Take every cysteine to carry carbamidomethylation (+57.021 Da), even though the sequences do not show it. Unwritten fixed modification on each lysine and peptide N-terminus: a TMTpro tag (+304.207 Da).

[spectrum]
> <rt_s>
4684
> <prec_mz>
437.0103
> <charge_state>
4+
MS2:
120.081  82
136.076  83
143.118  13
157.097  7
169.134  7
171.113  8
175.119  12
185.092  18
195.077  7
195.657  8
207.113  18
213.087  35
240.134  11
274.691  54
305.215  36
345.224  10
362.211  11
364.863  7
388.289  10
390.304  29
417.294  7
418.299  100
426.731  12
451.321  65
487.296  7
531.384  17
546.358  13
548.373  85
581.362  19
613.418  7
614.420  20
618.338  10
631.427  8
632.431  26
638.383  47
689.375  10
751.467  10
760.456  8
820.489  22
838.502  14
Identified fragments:
| m/z | ion |
|---|---|
| 451.321 | y1 +K |
| 548.373 | y2 +P |
| 274.691 | y2 2+ |
| 760.456 | y4 +PD |
| 418.299 | b1 +I |
| 581.362 | b2 +Y |
| 638.383 | b3 +G |
| 751.467 | b4 +I |
| 838.502 | b5 +S |
| 820.489 | b5-H2O |
| 390.304 | a1 |
| 143.118 | int. GI-CO |
| 171.113 | int. GI |
| 185.092 | int. PD-CO |
| 213.087 | int. PD |
| 120.081 | F immonium |
| 136.076 | Y immonium |
| 305.215 | tag ion |
Likeliest peptide: IYGISFPDPK, 99%
Monoisotopic mass: 1744.0057 Da
Precursor mass error: +3.7 ppm
Intensity explained: 75%
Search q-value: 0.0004
Taxon: Homo sapiens
Observed mass: 1744.012 Da

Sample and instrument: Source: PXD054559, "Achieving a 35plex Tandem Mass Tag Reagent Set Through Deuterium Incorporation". The sample derives from Homo sapiens. Sample conditions: material: cells. The digesting enzyme was trypsin. Fragmentation method: HCD.